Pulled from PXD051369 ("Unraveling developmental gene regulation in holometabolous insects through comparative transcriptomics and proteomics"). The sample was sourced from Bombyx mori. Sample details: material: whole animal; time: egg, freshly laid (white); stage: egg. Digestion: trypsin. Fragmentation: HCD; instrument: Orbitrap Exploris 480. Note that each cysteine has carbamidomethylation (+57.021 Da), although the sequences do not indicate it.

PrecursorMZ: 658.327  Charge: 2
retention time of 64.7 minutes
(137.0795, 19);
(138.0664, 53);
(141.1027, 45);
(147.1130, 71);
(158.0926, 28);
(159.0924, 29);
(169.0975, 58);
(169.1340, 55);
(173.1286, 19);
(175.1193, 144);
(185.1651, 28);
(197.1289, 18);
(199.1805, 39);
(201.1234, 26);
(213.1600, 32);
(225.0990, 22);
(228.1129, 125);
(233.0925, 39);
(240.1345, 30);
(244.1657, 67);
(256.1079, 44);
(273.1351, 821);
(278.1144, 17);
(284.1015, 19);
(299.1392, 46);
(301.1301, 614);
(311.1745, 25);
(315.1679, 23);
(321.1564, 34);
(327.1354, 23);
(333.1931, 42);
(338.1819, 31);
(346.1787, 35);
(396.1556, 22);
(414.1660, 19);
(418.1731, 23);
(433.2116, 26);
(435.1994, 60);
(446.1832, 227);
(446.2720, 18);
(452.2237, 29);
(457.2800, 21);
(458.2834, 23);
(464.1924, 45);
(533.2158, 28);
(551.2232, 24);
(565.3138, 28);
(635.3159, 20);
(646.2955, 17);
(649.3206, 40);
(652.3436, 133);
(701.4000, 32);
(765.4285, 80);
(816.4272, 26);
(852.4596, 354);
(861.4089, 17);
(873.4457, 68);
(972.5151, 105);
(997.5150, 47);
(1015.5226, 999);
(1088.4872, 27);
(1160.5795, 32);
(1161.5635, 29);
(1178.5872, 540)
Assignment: HYYSISINYR 0.99
Formula: C61H86N16O17
Calculated monoisotopic mass: 1314.6357 Da
Intensity explained: 78%
Backbone bonds with an ion: 9 of 9
Residues whose order the peaks leave open: none
Fragment assignments: y1 +R 175.1193, y2 +Y 338.1819, y3 +N 452.2237, y4 +I 565.3138, y5 +S 652.3436, y6 +I 765.4285, y7 +S 852.4596, y8 +Y 1015.5226, y9 +Y 1178.5872, b2 +HY 301.1301, b3 +Y 464.1924, b4 +S 551.2232, y1-NH3 158.0926, y2-NH3 321.1564, y3-NH3 435.1994, y5-NH3 635.3159, y8-H2O 997.5150, y9-H2O 1160.5795, y9-NH3 1161.5635, b3-H2O 446.1832, b4-H2O 533.2158, b5-H2O 646.2955, a2 273.1351, precursor-H2O²⁺ 649.3206, internal SI-CO 173.1286, internal SI 201.1234, internal NY 278.1144, internal YY-CO 299.1392, internal SIN 315.1679, internal YY 327.1354, internal YYS-H2O 396.1556, internal YYS 414.1660